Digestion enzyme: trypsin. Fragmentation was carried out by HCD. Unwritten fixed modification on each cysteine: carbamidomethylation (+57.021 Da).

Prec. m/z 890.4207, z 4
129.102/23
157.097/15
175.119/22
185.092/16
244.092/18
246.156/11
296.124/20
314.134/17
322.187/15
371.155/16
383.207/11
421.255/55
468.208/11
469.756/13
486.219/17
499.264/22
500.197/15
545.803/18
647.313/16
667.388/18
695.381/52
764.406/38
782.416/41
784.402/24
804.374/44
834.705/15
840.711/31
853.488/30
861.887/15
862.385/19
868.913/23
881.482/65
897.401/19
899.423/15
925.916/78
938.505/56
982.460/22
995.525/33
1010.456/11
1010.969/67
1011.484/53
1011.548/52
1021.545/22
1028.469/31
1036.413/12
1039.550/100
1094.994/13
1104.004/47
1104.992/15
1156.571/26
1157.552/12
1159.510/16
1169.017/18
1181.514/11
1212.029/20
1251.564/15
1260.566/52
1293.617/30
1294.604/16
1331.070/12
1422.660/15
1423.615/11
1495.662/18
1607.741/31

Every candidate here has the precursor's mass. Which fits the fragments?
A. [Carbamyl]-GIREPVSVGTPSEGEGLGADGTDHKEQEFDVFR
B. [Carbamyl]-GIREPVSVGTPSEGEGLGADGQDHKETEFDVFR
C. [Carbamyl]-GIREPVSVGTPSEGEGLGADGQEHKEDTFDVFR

C, that is, [Carbamyl]-GIREPVSVGTPSEGEGLGADGQEHKEDTFDVFR. Matches (b and y ions) = 21 for A, 22 for B and 28 for C.

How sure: 99%
Peak assignments: y(1) +R at 175.119; y(2) +F at 322.187; y(3) +V at 421.255; y(6) +TFD at 784.402; y(7) +D at 899.423; y(8) +E at 1028.469; y(9) +K at 1156.571; y(10) +H at 1293.617; y(10)^2 at 647.313; y(11) +E at 1422.660; y(13) +GQ at 1607.741; y(13)^2 at 804.374; y(14)^2 +D at 861.887; y(15)^2 +A at 897.401; y(16)^2 +G at 925.916; y(17)^2 +L at 982.460; y(18)^2 +G at 1010.969; y(20)^2 +GE at 1104.004; y(22)^2 +SE at 1212.029; y(23)^2 +P at 1260.566; y(23)^3 at 840.711; b(4) at 499.264; b(6) +PV at 695.381; b(7) +S at 782.416; b(8) +V at 881.482; b(9) +G at 938.505; b(9)^2 at 469.756; b(10) +T at 1039.550; y(8)-H2O at 1010.456; y(20)-H2O^2 at 1094.994; y(21)-H2O^2 at 1159.510; y(23)-H2O^2 at 1251.564; b(7)-H2O at 764.406; b(10)-H2O at 1021.545; a(6) at 667.388; a(8) at 853.488; int. VG-CO at 129.102; int. VG at 157.097; int. PS at 185.092; int. GEG at 244.092; int. PSE-H2O at 296.124; int. PSE at 314.134; int. PSEG at 371.155; int. PSEGE at 500.197; y(14)^2 M+1 at 862.385